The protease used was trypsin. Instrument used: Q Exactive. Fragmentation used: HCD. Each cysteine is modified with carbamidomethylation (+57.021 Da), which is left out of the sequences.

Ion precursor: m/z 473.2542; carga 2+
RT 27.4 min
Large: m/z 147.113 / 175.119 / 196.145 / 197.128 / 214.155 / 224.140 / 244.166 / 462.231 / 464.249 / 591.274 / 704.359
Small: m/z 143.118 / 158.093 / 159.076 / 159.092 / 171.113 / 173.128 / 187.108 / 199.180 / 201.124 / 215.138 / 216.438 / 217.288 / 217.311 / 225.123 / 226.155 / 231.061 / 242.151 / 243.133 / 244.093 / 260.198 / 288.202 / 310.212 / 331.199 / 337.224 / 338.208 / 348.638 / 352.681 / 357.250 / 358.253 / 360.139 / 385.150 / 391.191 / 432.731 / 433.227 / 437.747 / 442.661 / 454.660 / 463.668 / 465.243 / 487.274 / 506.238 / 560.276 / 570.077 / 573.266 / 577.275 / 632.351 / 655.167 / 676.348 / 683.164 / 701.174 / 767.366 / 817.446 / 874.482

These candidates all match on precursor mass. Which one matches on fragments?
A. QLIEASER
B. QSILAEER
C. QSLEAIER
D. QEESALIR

The answer is A. Matching b and y ions: 8 for A, 2 for B, 2 for C and 3 for D.

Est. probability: 99%
What each peak is: 175.119: y1, 391.191: y3, 462.231: y4, 591.274: y5, 704.359: y6, 352.681: y6(2+), 817.446: y7, 242.151: b2, 158.093: y1-NH3, 573.266: y5-H2O, 224.140: b2-H2O, 225.123: b2-NH3, 337.224: b3-H2O, 338.208: b3-NH3, 214.155: a2, 464.249: parent-H2O(2+), 159.076: internal AS, 215.138: internal IE-CO, 243.133: internal IE